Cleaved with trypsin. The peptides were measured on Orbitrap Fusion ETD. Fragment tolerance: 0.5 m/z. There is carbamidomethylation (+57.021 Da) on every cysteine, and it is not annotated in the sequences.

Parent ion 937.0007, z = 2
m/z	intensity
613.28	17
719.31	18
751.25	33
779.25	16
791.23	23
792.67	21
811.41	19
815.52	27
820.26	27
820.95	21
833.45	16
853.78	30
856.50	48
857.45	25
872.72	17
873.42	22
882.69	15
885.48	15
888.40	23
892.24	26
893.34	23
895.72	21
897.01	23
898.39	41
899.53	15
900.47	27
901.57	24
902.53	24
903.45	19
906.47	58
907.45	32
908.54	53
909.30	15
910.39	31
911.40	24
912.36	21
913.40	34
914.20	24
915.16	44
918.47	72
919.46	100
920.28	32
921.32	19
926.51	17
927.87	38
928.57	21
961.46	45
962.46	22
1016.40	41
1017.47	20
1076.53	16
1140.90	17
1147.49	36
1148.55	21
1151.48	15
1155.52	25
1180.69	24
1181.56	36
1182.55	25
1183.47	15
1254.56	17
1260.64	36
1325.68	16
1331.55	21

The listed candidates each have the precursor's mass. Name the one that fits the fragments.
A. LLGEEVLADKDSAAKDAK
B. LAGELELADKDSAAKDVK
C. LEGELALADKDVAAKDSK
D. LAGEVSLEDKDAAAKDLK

Chosen: C (LEGELALADKDVAAKDSK).

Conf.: near certain, 99%
Annotation: 613.28 = b6 | 779.25 = b8-H2O | 833.45 = y8 | 927.87 = parent-H2O²⁺ | 961.46 = y9 | 962.46 = y9 13C | 1076.53 = y10 | 1147.49 = y11 | 1148.55 = y11 13C | 1155.52 = b11 | 1254.56 = b12 | 1260.64 = y12 | 1325.68 = b13 | 1331.55 = y13